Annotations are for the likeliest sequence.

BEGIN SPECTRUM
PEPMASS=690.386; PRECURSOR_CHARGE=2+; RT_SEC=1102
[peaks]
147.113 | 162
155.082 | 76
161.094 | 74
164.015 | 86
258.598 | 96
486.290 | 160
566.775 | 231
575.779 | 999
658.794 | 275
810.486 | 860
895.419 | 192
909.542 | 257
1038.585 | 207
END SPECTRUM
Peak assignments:
147.113: y1+
810.486: y7+
909.542: y8+
1038.585: y9+
895.419: b9+
Candidate: VGNAEVPNNKPLK (highly likely)
Chemical formula: C60H102N18O19
Backbone bonds with an ion: 5 of 12
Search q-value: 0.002
Protein match: Small ribosomal subunit protein uS13m (RPS13, Q9CA19)
Taxon: Arabidopsis thaliana

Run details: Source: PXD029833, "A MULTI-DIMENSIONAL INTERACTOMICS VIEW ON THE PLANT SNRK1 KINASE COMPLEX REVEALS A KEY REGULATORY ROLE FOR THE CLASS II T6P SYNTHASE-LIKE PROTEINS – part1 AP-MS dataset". The sample was sourced from Arabidopsis thaliana. Digestion protease: trypsin.